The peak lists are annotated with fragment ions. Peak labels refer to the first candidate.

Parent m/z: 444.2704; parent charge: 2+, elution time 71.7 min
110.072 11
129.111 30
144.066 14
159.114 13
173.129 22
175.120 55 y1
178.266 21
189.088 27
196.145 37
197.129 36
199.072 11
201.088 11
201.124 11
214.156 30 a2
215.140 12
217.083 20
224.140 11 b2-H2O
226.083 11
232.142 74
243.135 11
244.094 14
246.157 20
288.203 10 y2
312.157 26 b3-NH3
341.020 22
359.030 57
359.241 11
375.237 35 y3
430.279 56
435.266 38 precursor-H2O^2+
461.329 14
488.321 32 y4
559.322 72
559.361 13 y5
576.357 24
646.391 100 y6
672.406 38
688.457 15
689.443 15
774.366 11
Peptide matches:
- QISAISIR (confidence 0.95)
- QLSALSLR (confidence 0.05)
These differ only by I and L, which have the same mass.
Modifications: none
Molecular formula: C38H70N12O12
Calculated mass: 886.5236 Da
Mass error: +3.0 ppm
Share of listed intensity explained: 32%
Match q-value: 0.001
Observed mass: 886.526 Da

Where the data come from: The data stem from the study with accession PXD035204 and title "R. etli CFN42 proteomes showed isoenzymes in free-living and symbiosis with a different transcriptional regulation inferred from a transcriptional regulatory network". Sample: Rhizobium etli CFN 42. The sample: strain: CFN42; material: bacteroids from root nodules; setting: symbiosis with Phaseolus vulgaris; time: 18 days post-inoculation. Digestion enzyme: trypsin. Recorded with HCD fragmentation (instrument: LTQ).